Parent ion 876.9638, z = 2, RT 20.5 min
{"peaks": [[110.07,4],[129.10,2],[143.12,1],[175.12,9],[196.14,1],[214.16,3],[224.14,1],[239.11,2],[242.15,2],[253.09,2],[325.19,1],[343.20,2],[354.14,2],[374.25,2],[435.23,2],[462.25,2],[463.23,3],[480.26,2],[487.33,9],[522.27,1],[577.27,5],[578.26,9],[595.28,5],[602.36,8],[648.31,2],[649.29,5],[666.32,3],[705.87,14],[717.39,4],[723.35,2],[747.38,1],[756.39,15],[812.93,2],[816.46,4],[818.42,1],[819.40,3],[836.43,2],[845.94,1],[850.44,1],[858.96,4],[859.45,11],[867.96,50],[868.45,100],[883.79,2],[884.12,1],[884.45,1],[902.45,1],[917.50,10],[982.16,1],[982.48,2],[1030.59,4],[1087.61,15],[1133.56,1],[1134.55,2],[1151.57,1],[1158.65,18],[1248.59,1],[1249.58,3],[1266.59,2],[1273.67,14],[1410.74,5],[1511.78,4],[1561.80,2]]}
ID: QLTHDAGLTVDDIAKR
Est. probability: 99%
Modifications: none | Molecular formula: C74H125N23O26 | Backbone bonds with an ion: 14 of 15 | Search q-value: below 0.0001 | Species: Akkermansia muciniphila | Observed mass: 1751.913 Da | Residues the ladder does not order: A14-K15
Peak assignments: 175.12 is y1+, 374.25 is y3+, 487.33 is y4+, 602.36 is y5+, 717.39 is y6+, 816.46 is y7+, 917.50 is y8+, 1030.59 is y9+, 1087.61 is y10+, 1158.65 is y11+, 1273.67 is y12+, 1410.74 is y13+, 705.87 is y13++, 1511.78 is y14+, 756.39 is y14++, 812.93 is y15++, 242.15 is b2+, 343.20 is b3+, 480.26 is b4+, 595.28 is b5+, 666.32 is b6+, 723.35 is b7+, 836.43 is b8+, 1151.57 is b11+, 1266.59 is b12+, 224.14 is b2-H2O+, 325.19 is b3-H2O+, 462.25 is b4-H2O+, 463.23 is b4-NH3+, 577.27 is b5-H2O+, 578.26 is b5-NH3+, 648.31 is b6-H2O+, 649.29 is b6-NH3+, 819.40 is b8-NH3+, 1133.56 is b11-H2O+, 1134.55 is b11-NH3+, 1248.59 is b12-H2O+, 1249.58 is b12-NH3+, 214.16 is a2+, 867.96 is p-H2O++, 868.45 is p-NH3++, 239.11 is internal TH, 253.09 is internal HD, 354.14 is internal THD, 110.07 is Imm-H

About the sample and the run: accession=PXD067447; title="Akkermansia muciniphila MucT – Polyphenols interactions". Species: Akkermansia muciniphila ATCC BAA-835. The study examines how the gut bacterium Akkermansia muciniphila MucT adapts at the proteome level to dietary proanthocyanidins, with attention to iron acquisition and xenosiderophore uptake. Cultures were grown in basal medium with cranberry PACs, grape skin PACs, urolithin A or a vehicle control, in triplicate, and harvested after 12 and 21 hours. Conditions of this sample: strain: MucT (ATCC BAA-835); material: cells; medium: basal medium; treatment: vehicle control; time: 21 h. Digestion protease: trypsin. Instrument and fragmentation method: Orbitrap Exploris 480, HCD.